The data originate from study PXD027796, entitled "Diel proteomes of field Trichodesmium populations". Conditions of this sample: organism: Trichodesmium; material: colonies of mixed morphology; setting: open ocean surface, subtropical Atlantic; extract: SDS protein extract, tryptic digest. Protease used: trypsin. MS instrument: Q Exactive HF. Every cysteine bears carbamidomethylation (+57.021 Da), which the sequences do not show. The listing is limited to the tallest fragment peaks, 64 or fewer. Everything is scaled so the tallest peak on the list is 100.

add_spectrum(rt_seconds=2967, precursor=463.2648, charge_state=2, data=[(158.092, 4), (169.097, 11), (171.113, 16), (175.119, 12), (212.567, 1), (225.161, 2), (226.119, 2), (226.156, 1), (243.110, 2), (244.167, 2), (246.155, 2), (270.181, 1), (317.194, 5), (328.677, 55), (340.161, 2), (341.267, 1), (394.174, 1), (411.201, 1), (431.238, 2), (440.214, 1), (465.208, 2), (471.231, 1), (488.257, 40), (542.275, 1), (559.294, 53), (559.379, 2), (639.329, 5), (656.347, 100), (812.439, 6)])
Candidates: {"LGVPAGNAAR": "firm, 99%"}
Modified residues: none
Formula: C39H68N14O12
Share of listed intensity explained: 94%
Cleavages seen: 9 of 9
Neutral mass: 924.515 Da
Stretches of unproven order: none
Fragment assignments:
- y1, 175.12
- y2, 246.16
- y3, 317.19
- y4, 431.24
- y5, 488.26
- y6, 559.29
- y7, 656.35
- y7++, 328.68
- y9, 812.44
- b2, 171.11
- b3, 270.18
- y1-NH3, 158.09
- y5-NH3, 471.23
- int. PA, 169.10
- int. PAG, 226.12
- int. AGN, 243.11
- int. PAGN, 340.16
- int. PAGNA, 411.20